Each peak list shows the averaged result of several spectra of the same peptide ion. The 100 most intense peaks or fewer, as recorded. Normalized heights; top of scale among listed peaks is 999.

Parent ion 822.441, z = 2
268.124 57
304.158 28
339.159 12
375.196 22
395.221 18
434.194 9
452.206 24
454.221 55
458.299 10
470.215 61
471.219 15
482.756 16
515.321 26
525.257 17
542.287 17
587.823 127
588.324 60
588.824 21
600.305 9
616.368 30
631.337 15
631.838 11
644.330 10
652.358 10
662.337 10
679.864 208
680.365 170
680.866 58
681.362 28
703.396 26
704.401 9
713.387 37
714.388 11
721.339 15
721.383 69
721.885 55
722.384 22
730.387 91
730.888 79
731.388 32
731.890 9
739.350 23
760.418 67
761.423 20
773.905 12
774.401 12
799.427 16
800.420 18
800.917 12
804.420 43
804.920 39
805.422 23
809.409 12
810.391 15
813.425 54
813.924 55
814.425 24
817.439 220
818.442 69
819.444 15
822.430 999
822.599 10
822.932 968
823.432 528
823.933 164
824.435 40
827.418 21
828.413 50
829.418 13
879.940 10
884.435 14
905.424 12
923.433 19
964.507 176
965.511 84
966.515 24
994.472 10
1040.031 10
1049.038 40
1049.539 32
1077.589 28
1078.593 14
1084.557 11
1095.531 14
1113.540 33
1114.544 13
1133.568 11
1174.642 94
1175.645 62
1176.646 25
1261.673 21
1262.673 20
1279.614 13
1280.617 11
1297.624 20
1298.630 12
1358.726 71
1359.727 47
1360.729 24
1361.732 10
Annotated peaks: 458.299 y(4), 515.321 y(5), 616.368 y(6), 703.396 y(7), 760.418 y(8), 817.439 y(9), 964.507 y(10), 482.756 y(10) 2+, 1077.589 y(11), 1174.642 y(12), 587.823 y(12) 2+, 1261.673 y(13), 631.337 y(13) 2+, 1358.726 y(14), 679.864 y(14) 2+, 730.387 y(15) 2+, 773.905 y(16) 2+, 470.215 b(5), 827.418 b(8), 884.435 b(9), 799.427 y(9)-H2O, 800.420 y(9)-NH3, 721.383 y(15)-H2O 2+, 268.124 b(3)-H2O, 452.206 b(5)-H2O, 662.337 b(7)-H2O, 809.409 b(8)-H2O, 813.425 prec-H2O 2+, 822.430 prec 2+, 375.196 internal IFGG, 395.221 internal PSPI, 542.287 internal PSPIF, 471.219 b(5) M+1, 588.324 y(12) 2+ M+1, 588.824 y(12) 2+ M+2, 631.838 y(13) 2+ M+1, 680.365 y(14) 2+ M+1, 680.866 y(14) 2+ M+2, 681.362 y(14) 2+ M+3, 704.401 y(7) M+1, 721.885 y(15)-H2O 2+ M+1, 722.384 y(15)-H2O 2+ M+2, 730.888 y(15) 2+ M+1, 731.388 y(15) 2+ M+2, 731.890 y(15) 2+ M+3, 761.423 y(8) M+1, 774.401 y(16) 2+ M+1, 813.924 prec-H2O 2+ M+1, 814.425 prec-H2O 2+ M+2, 818.442 y(9) M+1, 819.444 y(9) M+2, 822.932 prec 2+ M+1, 823.432 prec 2+ M+2, 823.933 prec 2+ M+3, 965.511 y(10) M+1, 966.515 y(10) M+2, 1078.593 y(11) M+1, 1175.645 y(12) M+1, 1176.646 y(12) M+2, 1262.673 y(13) M+1, 1359.727 y(14) M+1, 1360.729 y(14) M+2, 1361.732 y(14) M+3
Proposed peptide: PSTPSPIFGGSTGGLLR
Match probability: 0.99
Other contenders: none found
Modified residues: none
Formula: C73H118N20O23
Monoisotopic mass: 1642.8679 Da
Bond coverage: 13 of 16

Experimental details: Sample origin: Zea mays. How were the ions fragmented? By CID.